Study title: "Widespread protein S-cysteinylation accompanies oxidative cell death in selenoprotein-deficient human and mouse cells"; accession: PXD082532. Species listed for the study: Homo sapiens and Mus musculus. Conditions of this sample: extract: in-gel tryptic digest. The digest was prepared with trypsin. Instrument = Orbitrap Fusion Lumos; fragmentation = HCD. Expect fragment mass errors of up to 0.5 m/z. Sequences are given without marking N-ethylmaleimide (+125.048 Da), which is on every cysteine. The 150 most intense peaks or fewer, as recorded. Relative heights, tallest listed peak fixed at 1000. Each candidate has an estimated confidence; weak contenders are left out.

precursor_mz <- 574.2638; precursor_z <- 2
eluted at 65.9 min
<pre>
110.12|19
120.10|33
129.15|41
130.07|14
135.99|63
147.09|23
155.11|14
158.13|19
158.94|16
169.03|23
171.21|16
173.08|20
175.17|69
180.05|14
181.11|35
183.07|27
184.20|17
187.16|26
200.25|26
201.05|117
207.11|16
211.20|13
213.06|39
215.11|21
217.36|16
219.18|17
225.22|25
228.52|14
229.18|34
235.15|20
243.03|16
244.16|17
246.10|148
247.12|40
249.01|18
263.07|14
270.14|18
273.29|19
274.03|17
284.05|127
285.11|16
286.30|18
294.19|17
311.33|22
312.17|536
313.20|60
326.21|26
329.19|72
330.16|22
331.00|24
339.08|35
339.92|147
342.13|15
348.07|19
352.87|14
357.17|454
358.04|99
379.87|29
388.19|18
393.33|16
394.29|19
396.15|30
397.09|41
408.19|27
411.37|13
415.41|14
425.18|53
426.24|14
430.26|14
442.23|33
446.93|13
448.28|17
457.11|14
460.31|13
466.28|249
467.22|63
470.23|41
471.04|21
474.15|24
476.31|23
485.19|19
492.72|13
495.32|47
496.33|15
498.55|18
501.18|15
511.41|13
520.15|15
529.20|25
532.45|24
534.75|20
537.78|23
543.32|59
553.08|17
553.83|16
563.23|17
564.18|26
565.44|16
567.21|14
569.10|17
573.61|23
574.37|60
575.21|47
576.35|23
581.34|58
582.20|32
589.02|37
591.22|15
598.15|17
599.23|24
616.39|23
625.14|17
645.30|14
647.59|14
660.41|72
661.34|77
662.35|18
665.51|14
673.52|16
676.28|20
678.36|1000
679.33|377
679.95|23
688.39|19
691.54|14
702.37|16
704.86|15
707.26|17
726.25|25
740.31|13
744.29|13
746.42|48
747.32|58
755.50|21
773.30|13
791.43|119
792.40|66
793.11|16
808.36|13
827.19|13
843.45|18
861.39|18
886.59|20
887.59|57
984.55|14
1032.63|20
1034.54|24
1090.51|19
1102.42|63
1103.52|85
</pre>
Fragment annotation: y1 175.17, y4 466.28, y5 581.34, y6 678.36, y6++ 339.92, y7 791.43, b2 357.17, b3 470.23, y6-H2O 660.41, y6-NH3 661.34, b2-H2O 339.08, a1 201.05, a2 329.19, a3 442.23, F immonium 120.10, b2 iso1 358.04, y4 iso1 467.22, y6-NH3 iso1 662.35, y6 iso1 679.33, y7 iso1 792.40
Candidates, best first:
1. CQLPDGSFR 98%
Mods: only the fixed ones
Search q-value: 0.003
Order taken from the database: C1-Q2, G6-F8